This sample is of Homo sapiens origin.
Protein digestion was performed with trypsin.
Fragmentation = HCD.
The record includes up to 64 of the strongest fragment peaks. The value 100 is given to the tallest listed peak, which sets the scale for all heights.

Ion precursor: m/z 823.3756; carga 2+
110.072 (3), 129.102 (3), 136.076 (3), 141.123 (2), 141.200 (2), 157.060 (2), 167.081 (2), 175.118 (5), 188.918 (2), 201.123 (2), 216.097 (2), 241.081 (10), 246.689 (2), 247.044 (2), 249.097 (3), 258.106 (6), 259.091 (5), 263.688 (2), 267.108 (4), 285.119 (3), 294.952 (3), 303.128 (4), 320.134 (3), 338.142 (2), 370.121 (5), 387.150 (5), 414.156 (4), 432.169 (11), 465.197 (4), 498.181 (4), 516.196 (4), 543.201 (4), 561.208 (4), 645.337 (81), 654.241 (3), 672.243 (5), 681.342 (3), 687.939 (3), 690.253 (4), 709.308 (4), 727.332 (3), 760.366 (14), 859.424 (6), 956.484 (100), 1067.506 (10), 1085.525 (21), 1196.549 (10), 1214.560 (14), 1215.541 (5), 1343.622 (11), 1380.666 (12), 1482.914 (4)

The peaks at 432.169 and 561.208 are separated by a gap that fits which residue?
The spacing comes out at 129.039. That corresponds to glutamate (E), residue mass 129.043.

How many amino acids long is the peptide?
Number of residues: 14.

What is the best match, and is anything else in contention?
SSQEEEPVDPQ(deam)LMR
Estimated confidence: almost certain

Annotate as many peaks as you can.
y1 at 175.118; y5 at 645.337; y6 at 760.366; y7 at 859.424; y8 at 956.484; y9 at 1085.525; y10 at 1214.560; y11 at 1343.622; b3 at 303.128; b4 at 432.169; b5 at 561.208; b6 at 690.253; y9-H2O at 1067.506; y10-H2O at 1196.549; y12-H2O++ at 727.332; b2-H2O at 157.060; b3-H2O at 285.119; b4-H2O at 414.156; b5-H2O at 543.201; b6-H2O at 672.243; SQ internal at 216.097; EE-H2O internal at 241.081; QE internal at 258.106; EE internal at 259.091; QEE internal at 387.150

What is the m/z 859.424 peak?
The peak at m/z 859.424 is assigned to y7, which represents the last 7 residues (VDPQLMR), charge 1+.